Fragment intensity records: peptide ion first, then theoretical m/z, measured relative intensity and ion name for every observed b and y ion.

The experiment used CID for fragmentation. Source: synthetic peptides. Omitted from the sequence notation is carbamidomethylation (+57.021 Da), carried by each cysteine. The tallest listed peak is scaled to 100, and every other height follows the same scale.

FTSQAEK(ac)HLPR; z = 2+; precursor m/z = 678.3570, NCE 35
249.123[7%] "b2"
272.172[75%] "y2"
336.155[2%] "b3"
346.714[4%] "y5 2+"
385.256[60%] "y3"
411.235[8%] "y6 2+"
446.754[20%] "y7 2+"
464.214[8%] "b4"
486.233[4%] "b8 2+"
510.783[12%] "y8 2+"
522.315[49%] "y4"
535.251[7%] "b5"
542.775[5%] "b9 2+"
554.299[100%] "y9 2+"
591.301[10%] "b10 2+"
604.823[21%] "y10 2+"
664.294[34%] "b6"
692.420[41%] "y5"
821.463[42%] "y6"
834.399[6%] "b7"
892.500[64%] "y7"
971.458[34%] "b8"
1020.559[13%] "y8"
1084.542[86%] "b9"
1107.591[21%] "y9"
1181.595[9%] "b10"
1208.638[13%] "y10"

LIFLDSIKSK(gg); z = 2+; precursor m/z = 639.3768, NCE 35
227.175[29%] "b2"
261.156[21%] "y1"
338.703[2%] "y5 2+"
348.188[32%] "y2"
374.244[48%] "b3"
396.217[3%] "y6 2+"
452.759[1%] "y7 2+"
465.787[7%] "b8 2+"
476.283[66%] "y3"
487.328[13%] "b4"
509.303[3%] "b9 2+"
526.293[86%] "y8 2+"
582.835[88%] "y9 2+"
589.367[49%] "y4"
602.355[32%] "b5"
676.399[51%] "y5"
689.387[23%] "b6"
791.426[100%] "y6"
802.471[59%] "b7"
904.510[48%] "y7"
930.566[13%] "b8"
1017.598[21%] "b9"
1051.578[82%] "y8"
1164.662[2%] "y9"

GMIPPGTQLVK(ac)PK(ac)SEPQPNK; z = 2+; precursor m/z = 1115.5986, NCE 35
583.320[2%] "y5"
799.394[1%] "y7"
895.471[1%] "b9"
965.026[100%] "y17 2+"
994.539[5%] "b10"
1021.568[4%] "y18 2+"
1066.553[16%] "y9"
1164.645[10%] "b11"
1236.658[7%] "y10"
1335.727[2%] "y11"
1448.811[2%] "y12"
1647.877[2%] "b15"
1831.991[1%] "y16"

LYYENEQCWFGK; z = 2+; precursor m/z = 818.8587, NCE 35
277.155[16%] "b2"
351.203[43%] "y3"
440.218[15%] "b3"
534.732[3%] "y8 2+"
537.282[47%] "y4"
569.261[16%] "b4"
680.785[100%] "y10 2+"
683.304[11%] "b5"
697.313[72%] "y5"
762.317[27%] "y11 2+"
812.346[1%] "b6"
825.371[35%] "y6"
940.405[17%] "b7"
954.414[36%] "y7"
1068.457[91%] "y8"
1100.435[14%] "b8"
1197.499[60%] "y9"
1286.515[26%] "b9"
1360.563[73%] "y10"
1433.583[41%] "b10"
1490.604[9%] "b11"

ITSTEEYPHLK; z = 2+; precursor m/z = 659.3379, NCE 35
215.139[12%] "b2"
260.197[7%] "y2"
302.171[1%] "b3"
329.190[2%] "y5 2+"
397.256[22%] "y3"
403.219[2%] "b4"
458.232[1%] "y7 2+"
494.309[100%] "y4"
508.756[5%] "y8 2+"
529.743[2%] "b9 2+"
532.261[8%] "b5"
552.272[97%] "y9 2+"
586.285[5%] "b10 2+"
602.796[58%] "y10 2+"
786.414[53%] "y6"
824.367[22%] "b7"
915.457[38%] "y7"
921.420[3%] "b8"
1016.505[29%] "y8"
1058.479[15%] "b9"
1103.537[91%] "y9"
1171.563[24%] "b10"
1204.584[6%] "y10"

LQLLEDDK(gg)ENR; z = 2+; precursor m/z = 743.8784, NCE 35
242.150[35%] "b2"
289.162[12%] "y2"
355.234[45%] "b3"
418.204[12%] "y3"
468.318[12%] "b4"
510.223[4%] "y7 2+"
566.765[6%] "y8 2+"
597.361[13%] "b5"
623.307[73%] "y9 2+"
660.342[30%] "y4"
687.336[36%] "y10 2+"
712.388[14%] "b6"
775.369[32%] "y5"
827.415[11%] "b7"
890.396[65%] "y6"
1019.439[100%] "y7"
1069.552[9%] "b8"
1132.523[64%] "y8"
1198.595[11%] "b9"
1245.607[72%] "y9"
1312.638[6%] "b10"

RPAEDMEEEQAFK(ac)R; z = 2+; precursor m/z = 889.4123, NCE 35
254.161[2%] "b2"
325.198[2%] "b3"
345.224[2%] "y2"
415.179[3%] "b7 2+"
454.241[10%] "b4"
475.241[6%] "y7 2+"
479.700[1%] "b8 2+"
492.293[3%] "y3"
544.222[2%] "b9 2+"
563.330[6%] "y4"
569.268[52%] "b5"
608.251[4%] "b10 2+"
643.770[6%] "b11 2+"
691.389[23%] "y5"
700.308[4%] "b6"
717.304[1%] "b12 2+"
802.357[5%] "b13 2+"
811.362[6%] "y13 2+"
820.431[18%] "y6"
829.351[17%] "b7"
949.474[19%] "y7"
958.393[10%] "b8"
1078.516[6%] "y8"
1087.436[23%] "b9"
1209.557[100%] "y9"
1215.495[6%] "b10"
1286.532[4%] "b11"
1324.584[16%] "y10"
1433.600[9%] "b12"
1453.626[8%] "y11"
1524.663[24%] "y12"
1603.706[12%] "b13"
1621.716[13%] "y13"

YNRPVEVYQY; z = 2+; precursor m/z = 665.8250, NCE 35
278.114[1%] "b2"
310.140[11%] "y2"
429.727[3%] "b7 2+"
434.215[11%] "b3"
473.203[12%] "y3"
511.259[15%] "b8 2+"
531.267[1%] "b4"
572.271[5%] "y4"
575.288[100%] "b9 2+"
584.293[2%] "y9 2+"
630.336[16%] "b5"
701.314[3%] "y5"
759.378[16%] "b6"
858.447[36%] "b7"
897.435[8%] "y7"
1021.510[29%] "b8"
1053.536[2%] "y8"
1149.569[6%] "b9"

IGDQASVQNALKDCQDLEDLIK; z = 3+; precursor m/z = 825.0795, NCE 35
244.658[2%] "y4 2+"
260.197[1%] "y2"
286.140[2%] "b3"
373.281[5%] "y3"
414.198[4%] "b4"
423.234[2%] "y7 2+"
485.235[5%] "b5"
487.264[1%] "y8 2+"
488.308[5%] "y4"
567.279[2%] "y9 2+"
572.267[2%] "b6"
613.330[2%] "b12 2+"
617.350[5%] "y5"
624.792[2%] "y10 2+"
670.844[4%] "b13 2+"
671.336[4%] "b7"
688.840[18%] "y11 2+"
730.435[12%] "y6"
745.382[11%] "y12 2+"
750.859[5%] "b14 2+"
780.901[11%] "y13 2+"
799.394[5%] "b8"
814.888[6%] "b15 2+"
837.922[11%] "y14 2+"
845.461[10%] "y7"
872.402[7%] "b16 2+"
901.951[26%] "y15 2+"
913.437[3%] "b9"
928.944[3%] "b17 2+"
951.485[28%] "y16 2+"
973.520[5%] "y8"
984.474[4%] "b10"
993.465[4%] "b18 2+"
995.002[89%] "y17 2+"
1030.520[100%] "y18 2+"
1050.979[12%] "b19 2+"
1094.549[15%] "y19 2+"
1097.559[3%] "b11"
1107.521[7%] "b20 2+"
1133.551[6%] "y9"
1152.063[12%] "y20 2+"
1164.063[3%] "b21 2+"
1180.574[42%] "y21 2+"
1225.654[2%] "b12"
1248.578[10%] "y10"
1340.680[1%] "b13"
1376.673[2%] "y11"

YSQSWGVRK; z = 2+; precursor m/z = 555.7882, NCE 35
251.103[11%] "b2"
303.214[21%] "y2"
366.711[3%] "y6 2+"
379.161[5%] "b3"
402.282[12%] "y3"
430.741[47%] "y7 2+"
459.304[77%] "y4"
466.193[12%] "b4"
474.257[89%] "y8 2+"
482.735[5%] "b8 2+"
645.383[61%] "y5"
652.273[3%] "b5"
709.294[1%] "b6"
732.415[100%] "y6"
808.362[3%] "b7"
860.474[29%] "y7"
947.506[12%] "y8"
964.464[24%] "b8"

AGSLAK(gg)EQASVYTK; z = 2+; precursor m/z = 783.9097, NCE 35
248.160[11%] "y2"
329.182[7%] "b4"
398.714[1%] "y7 2+"
400.219[9%] "b5"
411.224[66%] "y3"
450.233[1%] "b8 2+"
463.235[2%] "y8 2+"
510.292[27%] "y4"
529.267[2%] "b10 2+"
578.801[7%] "b11 2+"
584.304[15%] "y9 2+"
597.324[60%] "y5"
619.822[41%] "y10 2+"
642.357[51%] "b6"
660.333[5%] "b12 2+"
668.361[46%] "y6"
676.364[36%] "y11 2+"
710.857[18%] "b13 2+"
719.880[36%] "y12 2+"
748.391[21%] "y13 2+"
771.400[25%] "b7"
796.420[30%] "y7"
899.458[21%] "b8"
925.463[100%] "y8"
970.495[35%] "b9"
1057.527[15%] "b10"
1156.596[47%] "b11"
1167.600[52%] "y9"
1238.638[26%] "y10"
1319.659[19%] "b12"
1420.707[17%] "b13"

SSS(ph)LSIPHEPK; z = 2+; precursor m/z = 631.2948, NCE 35
244.166[13%] "y2"
342.070[1%] "b3"
373.208[2%] "y3"
460.764[10%] "y8 2+"
509.716[2%] "b9 2+"
510.267[2%] "y4"
542.186[3%] "b5"
544.263[8%] "y9 2+"
558.242[4%] "b10 2+"
587.779[2%] "y10 2+"
607.320[100%] "y5"
655.270[2%] "b6"
720.404[8%] "y6"
752.323[1%] "b7"
807.436[13%] "y7"
889.382[3%] "b8"
920.520[16%] "y8"
1018.424[10%] "b9"
1087.518[1%] "y9"

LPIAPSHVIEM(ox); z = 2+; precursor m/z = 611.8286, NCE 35
211.144[19%] "b2"
295.096[22%] "y2"
324.228[15%] "b3"
395.265[34%] "b4"
408.180[19%] "y3"
414.700[9%] "y7 2+"
450.218[2%] "y8 2+"
464.784[4%] "b9 2+"
492.318[3%] "b5"
507.248[17%] "y4"
529.306[36%] "b10 2+"
555.287[92%] "y10 2+"
579.350[25%] "b6"
644.307[3%] "y5"
716.409[9%] "b7"
731.339[4%] "y6"
815.477[37%] "b8"
828.392[100%] "y7"
899.429[60%] "y8"
928.561[82%] "b9"
1012.513[30%] "y9"
1057.604[42%] "b10"
1109.566[1%] "y10"